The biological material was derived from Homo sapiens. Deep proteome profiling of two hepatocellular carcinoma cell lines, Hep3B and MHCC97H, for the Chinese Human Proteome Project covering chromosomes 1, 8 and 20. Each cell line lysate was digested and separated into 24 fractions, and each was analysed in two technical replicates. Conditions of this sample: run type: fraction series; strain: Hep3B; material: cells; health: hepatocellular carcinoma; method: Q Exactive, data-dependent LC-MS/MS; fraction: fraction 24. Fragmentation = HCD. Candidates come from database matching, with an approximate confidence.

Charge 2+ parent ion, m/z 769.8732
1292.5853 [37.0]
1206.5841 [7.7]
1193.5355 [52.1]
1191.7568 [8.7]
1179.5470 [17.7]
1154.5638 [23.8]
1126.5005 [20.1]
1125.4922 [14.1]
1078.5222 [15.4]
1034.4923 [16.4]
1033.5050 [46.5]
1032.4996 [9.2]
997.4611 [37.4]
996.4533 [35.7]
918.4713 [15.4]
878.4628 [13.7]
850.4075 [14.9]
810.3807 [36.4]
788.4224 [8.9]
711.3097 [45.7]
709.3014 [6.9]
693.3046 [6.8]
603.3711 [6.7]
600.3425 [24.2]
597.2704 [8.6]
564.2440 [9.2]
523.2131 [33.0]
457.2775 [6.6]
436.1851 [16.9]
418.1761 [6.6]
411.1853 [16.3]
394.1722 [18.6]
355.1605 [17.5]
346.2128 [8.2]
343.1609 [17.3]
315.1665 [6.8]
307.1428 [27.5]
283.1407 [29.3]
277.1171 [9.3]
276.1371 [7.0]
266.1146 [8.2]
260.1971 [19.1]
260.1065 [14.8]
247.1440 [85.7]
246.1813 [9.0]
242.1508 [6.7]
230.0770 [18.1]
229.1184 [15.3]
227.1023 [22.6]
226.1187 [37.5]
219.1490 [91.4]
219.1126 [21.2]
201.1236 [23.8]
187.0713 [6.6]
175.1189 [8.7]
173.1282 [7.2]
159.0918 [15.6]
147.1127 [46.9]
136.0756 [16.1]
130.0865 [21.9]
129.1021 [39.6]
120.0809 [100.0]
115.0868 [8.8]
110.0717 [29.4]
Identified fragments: imm F 120.0809, y1-H2O 129.1021, y1-NH3 130.0865, y1 147.1127, a2 219.1490, b2 247.1440, y2 260.1971, b3 346.2128, y10^2 597.2704, y5 603.3711, y8 918.4713, y9 1033.5050, y10 1193.5355
Likeliest peptide: VFVC(cam)DEDATLELK (99%)
Mods: carbamidomethylation on C4
Mass error: -1.0 ppm
Source protein: Glucosamine-6-phosphate deaminase 1 (GNPDA1, P46926)
Location: 236-248
Taxon: Homo sapiens